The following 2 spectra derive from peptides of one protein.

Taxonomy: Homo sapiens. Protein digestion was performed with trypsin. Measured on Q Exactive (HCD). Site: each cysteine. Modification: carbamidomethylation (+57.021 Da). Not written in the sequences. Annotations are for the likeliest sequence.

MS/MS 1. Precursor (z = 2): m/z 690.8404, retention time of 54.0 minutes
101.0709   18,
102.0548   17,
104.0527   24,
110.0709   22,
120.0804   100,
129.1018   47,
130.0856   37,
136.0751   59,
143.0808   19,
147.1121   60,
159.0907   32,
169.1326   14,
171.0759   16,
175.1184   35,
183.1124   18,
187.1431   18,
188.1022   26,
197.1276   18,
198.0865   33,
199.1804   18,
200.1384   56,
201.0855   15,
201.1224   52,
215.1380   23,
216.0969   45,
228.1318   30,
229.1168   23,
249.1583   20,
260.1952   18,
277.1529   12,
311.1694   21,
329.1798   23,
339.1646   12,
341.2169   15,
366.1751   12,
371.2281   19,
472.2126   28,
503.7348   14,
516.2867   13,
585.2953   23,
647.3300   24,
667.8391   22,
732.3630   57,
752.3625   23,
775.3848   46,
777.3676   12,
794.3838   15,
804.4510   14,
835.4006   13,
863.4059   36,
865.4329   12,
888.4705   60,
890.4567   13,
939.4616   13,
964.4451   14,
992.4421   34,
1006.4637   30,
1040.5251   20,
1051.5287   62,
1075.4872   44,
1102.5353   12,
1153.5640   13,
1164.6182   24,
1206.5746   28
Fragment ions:
147.1121,y1 +K
260.1952,y2 +L
472.2126,b4
585.2953,b5 +I
732.3630,b6 +F
863.4059,b7 +M
992.4421,b8 +E
129.1018,y1-H2O
130.0856,y1-NH3
371.2281,y3-H2O
964.4451,a8
102.0548,imm E
104.0527,imm M
120.0804,imm F
Rank 1: AREDIFMET[+27.9949]LK - probable

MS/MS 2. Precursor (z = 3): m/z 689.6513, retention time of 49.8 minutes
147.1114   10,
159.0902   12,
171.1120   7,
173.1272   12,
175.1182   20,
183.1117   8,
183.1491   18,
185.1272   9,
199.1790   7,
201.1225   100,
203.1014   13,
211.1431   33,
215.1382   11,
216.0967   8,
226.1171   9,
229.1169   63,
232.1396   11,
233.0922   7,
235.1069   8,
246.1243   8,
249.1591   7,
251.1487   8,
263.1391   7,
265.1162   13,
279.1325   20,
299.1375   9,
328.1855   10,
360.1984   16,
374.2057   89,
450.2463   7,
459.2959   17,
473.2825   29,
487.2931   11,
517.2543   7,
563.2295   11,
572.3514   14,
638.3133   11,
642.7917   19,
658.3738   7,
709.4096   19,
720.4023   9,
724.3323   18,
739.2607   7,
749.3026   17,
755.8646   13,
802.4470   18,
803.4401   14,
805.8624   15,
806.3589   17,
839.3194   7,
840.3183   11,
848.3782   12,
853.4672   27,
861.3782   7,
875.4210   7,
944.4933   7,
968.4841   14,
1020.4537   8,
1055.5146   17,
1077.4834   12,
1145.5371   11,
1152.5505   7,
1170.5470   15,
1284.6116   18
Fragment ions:
175.1182,y1 +R
232.1396,y2 +G
360.1984,y3 +Q
473.2825,y4 +L
572.3514,y5 +V
709.4096,y6 +H
853.4672,y8 +GS
968.4841,y9 +N[+0.9840]
1055.5146,y10 +S
1170.5470,y11 +D
642.7917,y12++ +N
724.3323,y13++ +Y
805.8624,y14++ +Y
229.1169,b2 +DI
328.1855,b3 +V
1152.5505,y11-H2O
861.3782,y15-H2O++
201.1225,a2
806.3589,y14++ iso1
Rank 1: DIVEYYNDSN[+0.9840]GSHVLQGR - secure

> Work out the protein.
Zinc-alpha-2-glycoprotein (AZGP1, P25311).

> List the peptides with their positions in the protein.
AREDIFMETLK (92-102), DIVEYYNDSNGSHVLQGR (103-120).

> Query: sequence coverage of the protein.
29 of the 298 residues, or 10%.